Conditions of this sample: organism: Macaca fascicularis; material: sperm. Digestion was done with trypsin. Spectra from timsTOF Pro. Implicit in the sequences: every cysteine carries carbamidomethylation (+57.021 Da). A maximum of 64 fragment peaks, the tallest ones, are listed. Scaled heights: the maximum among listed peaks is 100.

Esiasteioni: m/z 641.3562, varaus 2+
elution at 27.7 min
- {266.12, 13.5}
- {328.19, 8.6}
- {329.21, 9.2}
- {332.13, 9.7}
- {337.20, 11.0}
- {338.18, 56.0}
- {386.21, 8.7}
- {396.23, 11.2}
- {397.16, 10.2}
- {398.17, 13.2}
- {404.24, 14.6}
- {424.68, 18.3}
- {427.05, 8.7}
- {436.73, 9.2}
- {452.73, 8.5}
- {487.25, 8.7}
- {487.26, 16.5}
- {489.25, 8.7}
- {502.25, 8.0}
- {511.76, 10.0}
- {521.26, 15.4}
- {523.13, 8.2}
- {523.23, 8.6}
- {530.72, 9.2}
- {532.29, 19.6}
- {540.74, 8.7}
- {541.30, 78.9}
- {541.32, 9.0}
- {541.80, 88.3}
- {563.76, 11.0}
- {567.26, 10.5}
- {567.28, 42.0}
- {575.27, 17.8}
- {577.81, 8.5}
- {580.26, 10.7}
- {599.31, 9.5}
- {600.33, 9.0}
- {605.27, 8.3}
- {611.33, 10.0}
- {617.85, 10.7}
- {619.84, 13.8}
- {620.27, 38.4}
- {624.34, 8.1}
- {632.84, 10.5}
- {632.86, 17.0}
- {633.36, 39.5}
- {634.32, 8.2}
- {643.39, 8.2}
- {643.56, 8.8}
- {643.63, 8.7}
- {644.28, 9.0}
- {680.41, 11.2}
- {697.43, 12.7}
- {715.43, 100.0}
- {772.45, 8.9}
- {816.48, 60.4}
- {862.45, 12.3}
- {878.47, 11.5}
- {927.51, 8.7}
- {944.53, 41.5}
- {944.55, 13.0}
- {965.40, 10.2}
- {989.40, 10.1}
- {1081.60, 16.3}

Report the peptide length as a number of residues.
Residue count: 12.

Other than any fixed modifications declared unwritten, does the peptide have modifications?
Modifications to report: none.

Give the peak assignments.
404.24 y4, 715.43 y7, 816.48 y8, 944.55 y9, 1081.60 y10, 541.30 y10++, 338.18 b3, 567.28 b5, 878.47 b8, 511.76 b10++, 697.43 y7-H2O, 927.51 y9-NH3, 532.29 y10-H2O++, 632.84 prec-NH3++, 541.80 y10++ M+1

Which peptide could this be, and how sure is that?
SLHQTPTLGSLK
Match probability: 0.99
Alternatives: n/a

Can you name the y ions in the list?
y4, y7, y8, y9 and y10.

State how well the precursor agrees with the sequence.
That is an error of -8.6 ppm, since the calculated m/z is 641.3617.

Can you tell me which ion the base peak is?
Identity of m/z 715.43: y7 - the last 7 residues (PTLGSLK), charge 1+.

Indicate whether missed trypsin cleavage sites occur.
It has none.